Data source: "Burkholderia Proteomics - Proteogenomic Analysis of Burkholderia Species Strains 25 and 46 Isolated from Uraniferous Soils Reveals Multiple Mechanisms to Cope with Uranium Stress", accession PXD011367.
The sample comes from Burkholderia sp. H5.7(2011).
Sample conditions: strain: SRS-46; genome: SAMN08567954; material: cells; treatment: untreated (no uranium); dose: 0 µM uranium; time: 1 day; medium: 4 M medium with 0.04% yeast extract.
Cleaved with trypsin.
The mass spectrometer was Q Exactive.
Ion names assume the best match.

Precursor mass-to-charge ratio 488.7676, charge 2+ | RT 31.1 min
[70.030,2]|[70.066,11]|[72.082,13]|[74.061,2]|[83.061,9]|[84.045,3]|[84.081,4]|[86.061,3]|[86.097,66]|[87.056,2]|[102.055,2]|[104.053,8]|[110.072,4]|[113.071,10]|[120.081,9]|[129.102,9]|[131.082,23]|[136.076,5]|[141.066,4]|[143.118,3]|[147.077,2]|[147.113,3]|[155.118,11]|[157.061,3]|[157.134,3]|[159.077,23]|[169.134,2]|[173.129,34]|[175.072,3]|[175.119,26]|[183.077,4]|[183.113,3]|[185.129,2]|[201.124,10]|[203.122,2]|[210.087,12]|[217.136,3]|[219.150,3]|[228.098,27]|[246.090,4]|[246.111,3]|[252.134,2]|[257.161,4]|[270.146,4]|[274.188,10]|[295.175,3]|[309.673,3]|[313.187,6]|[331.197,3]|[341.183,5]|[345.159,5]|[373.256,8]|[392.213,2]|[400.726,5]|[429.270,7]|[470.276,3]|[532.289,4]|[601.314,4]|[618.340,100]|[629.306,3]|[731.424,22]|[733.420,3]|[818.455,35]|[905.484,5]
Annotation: {"175.119": "y1+", "274.188": "y2+", "373.256": "y3+", "618.340": "y5+", "309.673": "y5++", "731.424": "y6+", "818.455": "y7+", "905.484": "y8+", "159.077": "b2+", "246.111": "b3+", "257.161": "y2-NH3+", "470.276": "y4-NH3+", "601.314": "y5-NH3+", "400.726": "y7-H2O++", "141.066": "b2-H2O+", "228.098": "b3-H2O+", "341.183": "b4-H2O+", "131.082": "a2+", "147.077": "internal SS-CO", "157.061": "internal SS-H2O", "173.129": "internal SI-CO", "175.072": "internal SS", "183.113": "internal SI-H2O", "201.124": "internal SI", "246.090": "internal MN", "313.187": "internal NVV", "345.159": "internal MNV", "72.082": "imm V", "86.097": "imm L/I", "87.056": "imm N", "104.053": "imm M"}
Sequence: ASSIMNVVR, 99%
PTMs: none
Formula: C40H73N13O13S
Monoisotopic mass: 975.5172 Da
Error: +3.6 ppm
Explained intensity: 75%
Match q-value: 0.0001
Observed mass: 975.521 Da
Residues the ladder does not order: M5-N6